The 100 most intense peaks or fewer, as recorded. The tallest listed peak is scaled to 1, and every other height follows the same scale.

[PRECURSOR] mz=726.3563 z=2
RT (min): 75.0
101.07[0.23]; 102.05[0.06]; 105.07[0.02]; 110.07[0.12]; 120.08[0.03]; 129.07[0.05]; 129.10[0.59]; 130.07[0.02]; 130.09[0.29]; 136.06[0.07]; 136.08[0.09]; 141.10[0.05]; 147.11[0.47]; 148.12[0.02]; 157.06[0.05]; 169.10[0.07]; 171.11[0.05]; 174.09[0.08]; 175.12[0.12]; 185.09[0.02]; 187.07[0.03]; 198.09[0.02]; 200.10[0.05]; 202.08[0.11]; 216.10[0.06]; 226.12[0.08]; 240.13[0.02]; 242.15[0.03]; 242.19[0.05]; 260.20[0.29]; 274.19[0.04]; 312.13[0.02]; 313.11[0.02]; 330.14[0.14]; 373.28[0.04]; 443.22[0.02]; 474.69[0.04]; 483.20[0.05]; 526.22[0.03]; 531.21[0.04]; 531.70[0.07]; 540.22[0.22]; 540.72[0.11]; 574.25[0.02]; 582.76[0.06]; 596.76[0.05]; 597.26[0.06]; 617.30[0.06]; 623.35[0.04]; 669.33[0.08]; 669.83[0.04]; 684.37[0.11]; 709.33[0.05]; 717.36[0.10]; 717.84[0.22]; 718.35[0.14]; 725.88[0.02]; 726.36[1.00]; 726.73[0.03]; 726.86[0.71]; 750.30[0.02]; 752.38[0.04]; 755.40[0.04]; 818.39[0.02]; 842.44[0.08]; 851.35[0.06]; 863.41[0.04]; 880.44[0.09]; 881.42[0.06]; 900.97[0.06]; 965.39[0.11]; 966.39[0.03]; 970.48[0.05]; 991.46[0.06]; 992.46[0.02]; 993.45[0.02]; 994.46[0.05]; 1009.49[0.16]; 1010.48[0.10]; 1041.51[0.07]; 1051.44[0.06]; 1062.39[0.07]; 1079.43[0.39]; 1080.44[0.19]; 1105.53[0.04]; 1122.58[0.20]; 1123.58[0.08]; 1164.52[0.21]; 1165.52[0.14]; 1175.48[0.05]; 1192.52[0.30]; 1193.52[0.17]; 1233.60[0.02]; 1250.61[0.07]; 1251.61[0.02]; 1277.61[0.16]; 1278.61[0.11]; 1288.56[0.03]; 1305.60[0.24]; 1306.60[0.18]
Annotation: 147.11 (y1); 260.20 (y2); 373.28 (y3); 880.44 (y7); 1009.49 (y8); 1122.58 (y9); 669.33 (y11++); 202.08 (b2); 330.14 (b3); 443.22 (b4); 851.35 (b7); 965.39 (b8); 1079.43 (b9); 1192.52 (b10); 1305.60 (b11); 129.10 (y1-H2O); 130.09 (y1-NH3); 242.19 (y2-H2O); 1233.60 (y10-NH3); 617.30 (y10-NH3++); 312.13 (b3-H2O); 313.11 (b3-NH3); 1175.48 (b10-NH3); 174.09 (a2); 1051.44 (a9); 1164.52 (a10); 717.36 (precursor-H2O++); 717.84 (precursor-NH3++); 726.36 (precursor++); 198.09 (int. SQ-H2O); 216.10 (int. SQ); 242.15 (int. QL); 101.07 (imm. Q); 102.05 (imm. E); 148.12 (y1 isotope); 669.83 (y11++ isotope); 718.35 (precursor-NH3++ isotope); 726.86 (precursor++ isotope); 966.39 (b8 isotope); 1080.44 (b9 isotope); 1123.58 (y9 isotope); 1165.52 (a10 isotope); 1193.52 (b10 isotope); 1306.60 (b11 isotope)
Proposed sequence: NSQLEQENNLLK and a sodium ion in place of a proton (+21.982 Da), position not fixed by the fragments
P(correct): 0.90
Measured neutral mass: 1450.698 Da

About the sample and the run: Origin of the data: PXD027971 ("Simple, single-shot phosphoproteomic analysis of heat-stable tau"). The study's record names Macaca mulatta and Rattus norvegicus. Experimental condition: material: dorsolateral prefrontal cortex; time: 25.3 years of age; age group: aged; extract: heat-stable fraction, total lysate (unenriched). Enzyme used for proteolysis: trypsin. The data come from Q Exactive.